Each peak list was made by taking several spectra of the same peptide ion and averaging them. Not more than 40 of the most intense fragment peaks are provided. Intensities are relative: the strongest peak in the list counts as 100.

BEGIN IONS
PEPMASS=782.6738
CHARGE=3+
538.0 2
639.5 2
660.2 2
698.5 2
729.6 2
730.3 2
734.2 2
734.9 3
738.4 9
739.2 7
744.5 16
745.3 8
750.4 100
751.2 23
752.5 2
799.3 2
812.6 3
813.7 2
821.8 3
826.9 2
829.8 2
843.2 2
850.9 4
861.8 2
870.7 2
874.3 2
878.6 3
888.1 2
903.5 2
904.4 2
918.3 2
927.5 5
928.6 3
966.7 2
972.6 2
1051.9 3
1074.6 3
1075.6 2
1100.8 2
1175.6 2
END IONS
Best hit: MRNEENES[+79.9663]TTFDNSTLIHK (70%); alternatively MRNEENEST[+79.9663]TFDNSTLIHK (25%); alternatively MRNEENESTT[+79.9663]FDNSTLIHK (5%)
Positional isomers that this scan does not fully resolve.
Marked peaks, assuming the first: 750.4 = precursor-H3PO4³⁺; 738.4 = y13-H3PO4²⁺; 927.5 = y8; 1051.9 = b18-H3PO4²⁺; 1074.6 = y9; 928.6 = y8 13C; 812.6 = y7; 1100.8 = b18²⁺; 538.0 = y9²⁺; 698.5 = y6; 813.7 = y7 13C; 1075.6 = y9 13C

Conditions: The sample is from Plasmodium falciparum. Ion dissociation was performed by CID. Expect fragment mass errors of up to 0.5 m/z.